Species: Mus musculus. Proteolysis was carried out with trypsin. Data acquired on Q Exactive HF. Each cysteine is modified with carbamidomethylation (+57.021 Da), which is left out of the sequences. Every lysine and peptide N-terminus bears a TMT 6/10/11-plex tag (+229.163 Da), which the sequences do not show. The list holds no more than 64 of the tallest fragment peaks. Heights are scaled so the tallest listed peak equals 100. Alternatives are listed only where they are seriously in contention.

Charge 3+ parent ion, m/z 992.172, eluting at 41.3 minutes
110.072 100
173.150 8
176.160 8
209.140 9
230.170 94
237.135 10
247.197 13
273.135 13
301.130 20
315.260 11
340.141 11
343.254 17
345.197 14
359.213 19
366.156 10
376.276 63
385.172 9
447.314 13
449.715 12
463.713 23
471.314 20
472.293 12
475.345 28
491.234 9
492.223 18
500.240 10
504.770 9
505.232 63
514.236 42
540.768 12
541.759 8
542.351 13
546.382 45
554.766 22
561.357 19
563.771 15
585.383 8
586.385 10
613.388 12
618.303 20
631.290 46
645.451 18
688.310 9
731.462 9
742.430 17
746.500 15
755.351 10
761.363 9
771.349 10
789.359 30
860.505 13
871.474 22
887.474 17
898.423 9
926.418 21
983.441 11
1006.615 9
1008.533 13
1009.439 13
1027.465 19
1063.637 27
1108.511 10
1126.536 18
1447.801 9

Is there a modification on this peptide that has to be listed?
No modification to report.

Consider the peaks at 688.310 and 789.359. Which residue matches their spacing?
Between the peaks lies a gap of 101.049, matching threonine (T), for which the residue mass is 101.048.

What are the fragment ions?
y1 +K 376.276
y2 +V 475.345
y3 +A 546.382
y4 +V 645.451
y5 +T 746.500
y7 +PY 1006.615
y8 +G 1063.637
y12 1447.801
b1 +D 345.197
b4 +NGD 631.290
b5 +G 688.310
b6 +T 789.359
b7 +H 926.418
b7²⁺ 463.713
b8 +T 1027.465
b8²⁺ 514.236
b9 +V 1126.536
b9²⁺ 563.771
b6-H2O 771.349
b8-H2O²⁺ 505.232
b9-H2O²⁺ 554.766
b12-H2O²⁺ 755.351
a6 761.363
a7 898.423
internal VH-CO 209.140
internal VH 237.135
internal HY-CO 273.135
internal HY 301.130
internal PATD 385.172
Imm-H 110.072
whole tag 230.170

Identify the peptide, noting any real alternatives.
{"DNGDGTHTVHYTPATDGPYTVAVK": "very high, 99%"}

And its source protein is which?
Filamin-C (Flnc, Q8VHX6), residues 1496 to 1519.